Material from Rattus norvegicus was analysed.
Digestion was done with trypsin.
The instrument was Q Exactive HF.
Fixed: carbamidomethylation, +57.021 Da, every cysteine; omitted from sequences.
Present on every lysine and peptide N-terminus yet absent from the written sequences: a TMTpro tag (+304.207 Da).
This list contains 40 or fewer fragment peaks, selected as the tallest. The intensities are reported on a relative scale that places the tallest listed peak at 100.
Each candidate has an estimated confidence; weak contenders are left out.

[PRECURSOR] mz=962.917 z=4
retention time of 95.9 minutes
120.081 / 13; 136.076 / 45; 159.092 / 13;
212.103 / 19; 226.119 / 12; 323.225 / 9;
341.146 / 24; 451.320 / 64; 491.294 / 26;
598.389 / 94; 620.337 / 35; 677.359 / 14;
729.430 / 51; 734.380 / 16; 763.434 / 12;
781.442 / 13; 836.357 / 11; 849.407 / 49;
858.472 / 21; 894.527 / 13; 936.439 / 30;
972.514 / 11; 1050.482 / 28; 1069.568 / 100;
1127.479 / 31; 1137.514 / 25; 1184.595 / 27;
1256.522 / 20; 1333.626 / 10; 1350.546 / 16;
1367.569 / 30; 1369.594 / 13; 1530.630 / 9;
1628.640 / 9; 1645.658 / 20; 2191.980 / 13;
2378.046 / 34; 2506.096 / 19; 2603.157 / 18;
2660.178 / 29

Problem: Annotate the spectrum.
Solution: 120.081 -> imm F | 136.076 -> imm Y | 159.092 -> imm W | 212.103 -> int(PN) | 341.146 -> int(PNE) | 451.320 -> y_1 | 491.294 -> b_1 | 598.389 -> y_2 | 620.337 -> b_2 | 677.359 -> b_3 | 729.430 -> y_3 | 734.380 -> b_4 | 849.407 -> b_5 | 858.472 -> y_4 | 936.439 -> b_6 | 972.514 -> y_5 | 1050.482 -> b_7 | 1069.568 -> y_6 | 1137.514 -> b_8 | 1184.595 -> y_7 | 1350.546 -> b_10-NH3 | 1367.569 -> b_10 | 1530.630 -> b_11 | 1628.640 -> b_12-NH3 | 1645.658 -> b_12

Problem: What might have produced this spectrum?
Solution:
- WEGGDSNSDDYDLESDMSNGWDPNEMFK (confidence 99%)

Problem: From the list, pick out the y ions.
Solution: y1, y2, y3, y4, y5, y6 and y7.

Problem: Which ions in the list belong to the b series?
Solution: b1, b2, b3, b4, b5, b6, b7, b8, b10, b11 and b12.

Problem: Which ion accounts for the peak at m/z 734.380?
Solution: m/z 734.380 represents b_4, namely the first 4 residues (WEGG), charge 1+.

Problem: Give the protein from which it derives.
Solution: Ataxin 2-like (Atxn2l, A0A0G2JYE0), residues 229 to 256.